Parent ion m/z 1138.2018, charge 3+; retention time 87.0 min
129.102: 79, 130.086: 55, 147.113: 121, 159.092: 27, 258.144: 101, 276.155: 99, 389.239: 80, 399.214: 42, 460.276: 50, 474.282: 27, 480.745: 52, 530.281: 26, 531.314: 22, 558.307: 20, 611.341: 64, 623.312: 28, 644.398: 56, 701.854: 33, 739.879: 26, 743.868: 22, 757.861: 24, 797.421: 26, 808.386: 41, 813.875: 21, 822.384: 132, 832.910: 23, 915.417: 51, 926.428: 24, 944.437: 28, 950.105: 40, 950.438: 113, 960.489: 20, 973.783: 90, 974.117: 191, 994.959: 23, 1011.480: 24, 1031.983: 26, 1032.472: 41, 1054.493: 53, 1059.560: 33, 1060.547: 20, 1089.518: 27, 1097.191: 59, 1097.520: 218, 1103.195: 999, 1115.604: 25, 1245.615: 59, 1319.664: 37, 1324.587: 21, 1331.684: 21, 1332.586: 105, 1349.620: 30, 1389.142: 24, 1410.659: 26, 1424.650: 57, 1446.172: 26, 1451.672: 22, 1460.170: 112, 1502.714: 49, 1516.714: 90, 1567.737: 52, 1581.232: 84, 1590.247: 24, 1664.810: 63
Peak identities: no assignments
ID: unidentified

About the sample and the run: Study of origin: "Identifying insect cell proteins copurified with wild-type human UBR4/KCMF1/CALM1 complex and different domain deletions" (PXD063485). This one is from Trichoplusia ni. Sample details: strain: High Five cells; material: purified recombinant human UBR4/KCMF1/CALM1 complex with copurified insect proteins; extract: HisTrap affinity and size-exclusion purification. The protease here was trypsin. Fragmentation by HCD; spectra measured on Orbitrap Exploris 480.